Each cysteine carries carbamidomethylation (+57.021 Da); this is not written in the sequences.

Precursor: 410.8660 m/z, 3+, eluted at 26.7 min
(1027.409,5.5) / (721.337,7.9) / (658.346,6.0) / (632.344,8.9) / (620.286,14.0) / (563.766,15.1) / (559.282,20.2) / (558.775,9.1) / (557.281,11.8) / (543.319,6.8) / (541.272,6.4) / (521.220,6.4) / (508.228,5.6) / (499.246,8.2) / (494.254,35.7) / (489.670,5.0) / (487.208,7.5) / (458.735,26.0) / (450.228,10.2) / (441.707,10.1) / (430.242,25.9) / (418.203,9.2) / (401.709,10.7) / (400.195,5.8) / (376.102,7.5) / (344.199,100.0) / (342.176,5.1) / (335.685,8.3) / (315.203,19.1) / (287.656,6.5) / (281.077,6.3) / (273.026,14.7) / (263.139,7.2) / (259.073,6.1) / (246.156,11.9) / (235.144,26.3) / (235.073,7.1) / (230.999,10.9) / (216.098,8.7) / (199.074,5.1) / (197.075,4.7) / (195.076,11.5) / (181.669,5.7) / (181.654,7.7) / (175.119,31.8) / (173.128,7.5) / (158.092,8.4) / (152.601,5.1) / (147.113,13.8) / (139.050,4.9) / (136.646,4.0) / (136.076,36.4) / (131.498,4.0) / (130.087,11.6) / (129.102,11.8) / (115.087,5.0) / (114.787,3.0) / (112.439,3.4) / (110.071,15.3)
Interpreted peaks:
ion	m/z
y1 +R	175.119
y3 +NE	418.203
y4^2+ +R	287.656
y5^2+ +L	344.199
y6^2+ +D	401.709
y7^2+ +N	458.735
y8^2+ +A	494.254
y9^2+ +E	558.775
y1-NH3	158.092
y3-H2O	400.195
y4-NH3	557.281
y5-NH3^2+	335.685
a2	216.098
Proposed peptide: NEANDLRNER
How sure: very strong
Alternatives: none
Explained intensity: 38%
Bonds covered: 8 of 9
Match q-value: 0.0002
Protein: Uncharacterized protein Rv2082 (Rv2082, Q10690)
Protein's organism: Mycobacterium tuberculosis
Observed mass: 1229.576 Da

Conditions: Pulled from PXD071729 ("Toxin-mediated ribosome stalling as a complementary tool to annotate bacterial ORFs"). Taxonomy: Mycobacterium tuberculosis H37Rv. Proteins were subjected to digestion with trypsin. The instrument in this experiment was Orbitrap Eclipse.